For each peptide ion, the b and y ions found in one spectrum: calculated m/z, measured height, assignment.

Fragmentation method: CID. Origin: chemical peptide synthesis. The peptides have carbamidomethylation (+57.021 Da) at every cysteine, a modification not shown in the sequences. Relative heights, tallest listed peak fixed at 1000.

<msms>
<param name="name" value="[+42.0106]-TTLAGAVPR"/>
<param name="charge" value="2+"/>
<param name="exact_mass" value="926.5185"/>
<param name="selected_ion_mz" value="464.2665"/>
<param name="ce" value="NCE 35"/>
<msms>
<ion productMz="753.414" intensity="40" ann="b8"/>
<ion productMz="683.420" intensity="30" ann="y7"/>
<ion productMz="656.361" intensity="600" ann="b7"/>
<ion productMz="570.336" intensity="380" ann="y6"/>
<ion productMz="557.293" intensity="360" ann="b6"/>
<ion productMz="499.299" intensity="1000" ann="y5"/>
<ion productMz="486.256" intensity="150" ann="b5"/>
<ion productMz="442.277" intensity="250" ann="y4"/>
<ion productMz="429.234" intensity="760" ann="b4"/>
<ion productMz="392.737" intensity="130" ann="y8++"/>
<ion productMz="371.240" intensity="350" ann="y3"/>
<ion productMz="358.197" intensity="260" ann="b3"/>
<ion productMz="342.214" intensity="30" ann="y7++"/>
<ion productMz="285.672" intensity="20" ann="y6++"/>
<ion productMz="272.172" intensity="600" ann="y2"/>
<ion productMz="245.113" intensity="10" ann="b2"/>
<ion productMz="175.119" intensity="50" ann="y1"/>
</msms>
</msms>

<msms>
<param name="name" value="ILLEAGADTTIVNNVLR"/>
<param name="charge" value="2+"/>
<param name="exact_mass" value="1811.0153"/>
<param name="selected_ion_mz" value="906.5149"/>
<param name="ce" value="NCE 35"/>
<msms>
<ion productMz="1637.911" intensity="77" ann="b16"/>
<ion productMz="1585.854" intensity="33" ann="y15"/>
<ion productMz="1524.827" intensity="110" ann="b15"/>
<ion productMz="1472.770" intensity="77" ann="y14"/>
<ion productMz="1425.758" intensity="66" ann="b14"/>
<ion productMz="1343.728" intensity="330" ann="y13"/>
<ion productMz="1311.715" intensity="99" ann="b13"/>
<ion productMz="1272.691" intensity="747" ann="y12"/>
<ion productMz="1215.669" intensity="220" ann="y11"/>
<ion productMz="1197.672" intensity="242" ann="b12"/>
<ion productMz="1144.632" intensity="637" ann="y10"/>
<ion productMz="1098.604" intensity="198" ann="b11"/>
<ion productMz="1029.605" intensity="352" ann="y9"/>
<ion productMz="985.520" intensity="154" ann="b10"/>
<ion productMz="928.557" intensity="385" ann="y8"/>
<ion productMz="884.472" intensity="461" ann="b9"/>
<ion productMz="849.973" intensity="220" ann="y16++"/>
<ion productMz="827.510" intensity="417" ann="y7"/>
<ion productMz="793.431" intensity="275" ann="y15++"/>
<ion productMz="783.425" intensity="286" ann="b8"/>
<ion productMz="736.889" intensity="110" ann="y14++"/>
<ion productMz="714.426" intensity="1000" ann="y6"/>
<ion productMz="672.367" intensity="55" ann="y13++"/>
<ion productMz="668.398" intensity="253" ann="b7"/>
<ion productMz="615.357" intensity="725" ann="y5"/>
<ion productMz="608.338" intensity="66" ann="y11++"/>
<ion productMz="597.361" intensity="99" ann="b6"/>
<ion productMz="572.820" intensity="33" ann="y10++"/>
<ion productMz="540.339" intensity="154" ann="b5"/>
<ion productMz="515.306" intensity="55" ann="y9++"/>
<ion productMz="501.314" intensity="154" ann="y4"/>
<ion productMz="469.302" intensity="143" ann="b4"/>
<ion productMz="464.782" intensity="22" ann="y8++"/>
<ion productMz="387.271" intensity="66" ann="y3"/>
<ion productMz="340.259" intensity="66" ann="b3"/>
<ion productMz="288.203" intensity="77" ann="y2"/>
</msms>
</msms>

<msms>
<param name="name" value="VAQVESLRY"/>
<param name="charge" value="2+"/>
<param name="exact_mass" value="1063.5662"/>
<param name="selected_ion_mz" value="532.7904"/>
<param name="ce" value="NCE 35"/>
<msms>
<ion productMz="965.505" intensity="60" ann="y8"/>
<ion productMz="894.468" intensity="140" ann="y7"/>
<ion productMz="883.500" intensity="300" ann="b8"/>
<ion productMz="766.409" intensity="560" ann="y6"/>
<ion productMz="727.398" intensity="60" ann="b7"/>
<ion productMz="667.341" intensity="670" ann="y5"/>
<ion productMz="614.314" intensity="50" ann="b6"/>
<ion productMz="538.298" intensity="330" ann="y4"/>
<ion productMz="483.256" intensity="100" ann="y8++"/>
<ion productMz="451.266" intensity="260" ann="y3"/>
<ion productMz="447.738" intensity="620" ann="y7++"/>
<ion productMz="442.253" intensity="1000" ann="b8++"/>
<ion productMz="398.240" intensity="230" ann="b4"/>
<ion productMz="383.708" intensity="20" ann="y6++"/>
<ion productMz="338.182" intensity="240" ann="y2"/>
<ion productMz="334.174" intensity="20" ann="y5++"/>
<ion productMz="299.171" intensity="340" ann="b3"/>
<ion productMz="269.653" intensity="20" ann="y4++"/>
<ion productMz="182.081" intensity="160" ann="y1"/>
<ion productMz="171.113" intensity="60" ann="b2"/>
</msms>
</msms>

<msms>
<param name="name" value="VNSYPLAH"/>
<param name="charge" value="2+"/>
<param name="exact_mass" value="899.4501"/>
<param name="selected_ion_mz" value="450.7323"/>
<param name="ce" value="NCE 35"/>
<msms>
<ion productMz="801.389" intensity="90" ann="y7"/>
<ion productMz="745.388" intensity="70" ann="b7"/>
<ion productMz="687.346" intensity="1000" ann="y6"/>
<ion productMz="600.314" intensity="230" ann="y5"/>
<ion productMz="561.267" intensity="20" ann="b5"/>
<ion productMz="464.214" intensity="50" ann="b4"/>
<ion productMz="437.251" intensity="850" ann="y4"/>
<ion productMz="401.198" intensity="120" ann="y7++"/>
<ion productMz="344.177" intensity="30" ann="y6++"/>
<ion productMz="340.198" intensity="20" ann="y3"/>
<ion productMz="301.151" intensity="130" ann="b3"/>
<ion productMz="227.114" intensity="20" ann="y2"/>
<ion productMz="214.119" intensity="470" ann="b2"/>
<ion productMz="156.077" intensity="140" ann="y1"/>
</msms>
</msms>

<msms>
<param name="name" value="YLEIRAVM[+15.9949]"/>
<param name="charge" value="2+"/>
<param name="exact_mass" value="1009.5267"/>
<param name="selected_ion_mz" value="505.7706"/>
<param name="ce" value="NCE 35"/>
<msms>
<ion productMz="847.471" intensity="30" ann="y7"/>
<ion productMz="845.488" intensity="330" ann="b7"/>
<ion productMz="746.420" intensity="60" ann="b6"/>
<ion productMz="734.387" intensity="1000" ann="y6"/>
<ion productMz="675.382" intensity="90" ann="b5"/>
<ion productMz="605.344" intensity="260" ann="y5"/>
<ion productMz="519.281" intensity="30" ann="b4"/>
<ion productMz="492.260" intensity="240" ann="y4"/>
<ion productMz="424.239" intensity="20" ann="y7++"/>
<ion productMz="423.248" intensity="30" ann="b7++"/>
<ion productMz="406.197" intensity="140" ann="b3"/>
<ion productMz="373.713" intensity="10" ann="b6++"/>
<ion productMz="367.697" intensity="20" ann="y6++"/>
<ion productMz="336.159" intensity="30" ann="y3"/>
<ion productMz="277.155" intensity="360" ann="b2"/>
<ion productMz="265.122" intensity="40" ann="y2"/>
<ion productMz="166.053" intensity="160" ann="y1"/>
</msms>
</msms>

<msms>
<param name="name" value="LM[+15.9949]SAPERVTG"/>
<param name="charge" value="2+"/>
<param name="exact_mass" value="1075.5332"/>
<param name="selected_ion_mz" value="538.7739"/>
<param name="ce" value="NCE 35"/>
<msms>
<ion productMz="963.456" intensity="10" ann="y9"/>
<ion productMz="900.461" intensity="130" ann="b8"/>
<ion productMz="816.421" intensity="1000" ann="y8"/>
<ion productMz="801.392" intensity="40" ann="b7"/>
<ion productMz="729.389" intensity="180" ann="y7"/>
<ion productMz="658.352" intensity="1000" ann="y6"/>
<ion productMz="645.291" intensity="30" ann="b6"/>
<ion productMz="561.299" intensity="20" ann="y5"/>
<ion productMz="516.249" intensity="390" ann="b5"/>
<ion productMz="501.258" intensity="600" ann="b9++"/>
<ion productMz="482.232" intensity="130" ann="y9++"/>
<ion productMz="450.734" intensity="210" ann="b8++"/>
<ion productMz="432.257" intensity="50" ann="y4"/>
<ion productMz="419.196" intensity="290" ann="b4"/>
<ion productMz="408.714" intensity="30" ann="y8++"/>
<ion productMz="401.200" intensity="300" ann="b7++"/>
<ion productMz="365.198" intensity="10" ann="y7++"/>
<ion productMz="348.159" intensity="100" ann="b3"/>
<ion productMz="329.680" intensity="60" ann="y6++"/>
<ion productMz="281.153" intensity="20" ann="y5++"/>
<ion productMz="261.127" intensity="210" ann="b2"/>
<ion productMz="177.087" intensity="40" ann="y2"/>
</msms>
</msms>

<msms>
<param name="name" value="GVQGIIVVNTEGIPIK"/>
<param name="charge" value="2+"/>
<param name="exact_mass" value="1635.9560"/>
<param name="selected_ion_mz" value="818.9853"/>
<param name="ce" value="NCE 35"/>
<msms>
<ion productMz="1490.858" intensity="140" ann="b15"/>
<ion productMz="1352.815" intensity="30" ann="y13"/>
<ion productMz="1295.793" intensity="10" ann="y12"/>
<ion productMz="1280.721" intensity="1000" ann="b13"/>
<ion productMz="1182.709" intensity="260" ann="y11"/>
<ion productMz="1167.637" intensity="100" ann="b12"/>
<ion productMz="1110.615" intensity="80" ann="b11"/>
<ion productMz="1069.625" intensity="220" ann="y10"/>
<ion productMz="981.573" intensity="40" ann="b10"/>
<ion productMz="970.557" intensity="230" ann="y9"/>
<ion productMz="880.525" intensity="30" ann="b9"/>
<ion productMz="871.488" intensity="230" ann="y8"/>
<ion productMz="766.482" intensity="180" ann="b8"/>
<ion productMz="757.445" intensity="60" ann="y7"/>
<ion productMz="740.940" intensity="30" ann="y14++"/>
<ion productMz="667.414" intensity="130" ann="b7"/>
<ion productMz="656.398" intensity="60" ann="y6"/>
<ion productMz="568.345" intensity="90" ann="b6"/>
<ion productMz="527.355" intensity="100" ann="y5"/>
<ion productMz="470.334" intensity="100" ann="y4"/>
<ion productMz="455.261" intensity="90" ann="b5"/>
<ion productMz="357.250" intensity="790" ann="y3"/>
<ion productMz="342.177" intensity="10" ann="b4"/>
</msms>
</msms>

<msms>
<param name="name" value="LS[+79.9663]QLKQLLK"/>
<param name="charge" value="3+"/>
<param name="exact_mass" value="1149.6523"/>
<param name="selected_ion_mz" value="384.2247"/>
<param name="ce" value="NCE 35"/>
<msms>
<ion productMz="891.470" intensity="70" ann="b7"/>
<ion productMz="778.386" intensity="40" ann="b6"/>
<ion productMz="742.519" intensity="10" ann="y6"/>
<ion productMz="650.327" intensity="40" ann="b5"/>
<ion productMz="629.434" intensity="20" ann="y5"/>
<ion productMz="522.232" intensity="80" ann="b4"/>
<ion productMz="519.291" intensity="1000" ann="y8++"/>
<ion productMz="502.781" intensity="100" ann="b8++"/>
<ion productMz="501.340" intensity="260" ann="y4"/>
<ion productMz="446.239" intensity="50" ann="b7++"/>
<ion productMz="435.792" intensity="100" ann="y7++"/>
<ion productMz="409.148" intensity="40" ann="b3"/>
<ion productMz="389.697" intensity="10" ann="b6++"/>
<ion productMz="373.281" intensity="190" ann="y3"/>
<ion productMz="371.763" intensity="110" ann="y6++"/>
<ion productMz="325.667" intensity="70" ann="b5++"/>
<ion productMz="315.221" intensity="140" ann="y5++"/>
<ion productMz="281.090" intensity="40" ann="b2"/>
<ion productMz="260.197" intensity="90" ann="y2"/>
<ion productMz="251.173" intensity="50" ann="y4++"/>
<ion productMz="147.113" intensity="160" ann="y1"/>
</msms>
</msms>